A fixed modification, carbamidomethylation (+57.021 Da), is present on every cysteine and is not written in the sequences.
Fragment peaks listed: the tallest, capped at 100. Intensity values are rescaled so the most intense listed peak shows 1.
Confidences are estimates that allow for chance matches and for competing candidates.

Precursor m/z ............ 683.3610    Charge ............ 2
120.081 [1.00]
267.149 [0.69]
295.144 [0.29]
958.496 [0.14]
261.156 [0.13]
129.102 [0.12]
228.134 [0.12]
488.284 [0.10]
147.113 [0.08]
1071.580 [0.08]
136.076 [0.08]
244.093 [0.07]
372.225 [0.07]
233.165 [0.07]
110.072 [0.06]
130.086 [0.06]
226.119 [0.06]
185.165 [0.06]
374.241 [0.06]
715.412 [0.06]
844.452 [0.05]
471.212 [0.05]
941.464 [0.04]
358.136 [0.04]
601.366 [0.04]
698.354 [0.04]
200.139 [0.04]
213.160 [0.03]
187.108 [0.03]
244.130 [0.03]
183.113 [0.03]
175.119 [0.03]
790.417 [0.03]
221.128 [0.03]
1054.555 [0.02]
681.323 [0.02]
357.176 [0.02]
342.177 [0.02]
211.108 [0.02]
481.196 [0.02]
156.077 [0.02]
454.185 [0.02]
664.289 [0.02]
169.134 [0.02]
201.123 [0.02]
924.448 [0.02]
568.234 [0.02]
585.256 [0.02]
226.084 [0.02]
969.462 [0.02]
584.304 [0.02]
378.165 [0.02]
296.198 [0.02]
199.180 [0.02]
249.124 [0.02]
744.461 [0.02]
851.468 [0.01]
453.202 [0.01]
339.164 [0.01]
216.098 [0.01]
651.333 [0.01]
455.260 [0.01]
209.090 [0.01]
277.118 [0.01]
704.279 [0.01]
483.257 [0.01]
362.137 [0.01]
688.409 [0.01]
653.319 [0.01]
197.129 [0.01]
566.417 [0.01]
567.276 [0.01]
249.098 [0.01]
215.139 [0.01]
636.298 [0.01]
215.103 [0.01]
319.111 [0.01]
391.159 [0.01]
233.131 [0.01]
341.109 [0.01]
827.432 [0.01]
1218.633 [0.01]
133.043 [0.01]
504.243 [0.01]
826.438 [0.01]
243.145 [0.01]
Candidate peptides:
#1 FFINENLNLNK (firm)
Modified residues: none; Formula: C63H96N16O18; Theoretical neutral mass: 1364.7089 Da; Explained intensity: 73%; Backbone bonds with an ion: 9 of 10; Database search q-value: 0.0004
Fragment matches: 120.081 [imm. F], 129.102 [y1-H2O], 130.086 [y1-NH3], 147.113 [y1], 200.139 [internal IN-CO], 216.098 [internal NE-CO], 226.084 [internal NE-H2O], 228.134 [internal IN], 243.145 [y2-H2O], 244.093 [internal NE], 244.130 [y2-NH3], 261.156 [y2], 267.149 [a2], 295.144 [b2], 339.164 [internal INE-H2O], 342.177 [internal NLN], 357.176 [internal INE], 358.136 [internal NEN], 374.241 [y3], 455.260 [internal NLNL], 488.284 [y4], 504.243 [internal FINE], 601.366 [y5], 715.412 [y6], 826.438 [y7-H2O], 827.432 [y7-NH3], 844.452 [y7], 941.464 [y8-NH3], 958.496 [y8], 1054.555 [y9-NH3], 1071.580 [y9]

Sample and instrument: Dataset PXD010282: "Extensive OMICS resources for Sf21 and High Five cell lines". Organisms in this study: Spodoptera frugiperda and Trichoplusia ni. The sample: strain: Sf21; material: cells; extract: tryptic peptides, high pH reversed-phase prefractionated; method: MaxQuant Andromeda peak list, HCD FTMS. Proteolysis was carried out with trypsin. Where isotope peaks gave a fragment's charge, it was converted to its singly charged m/z.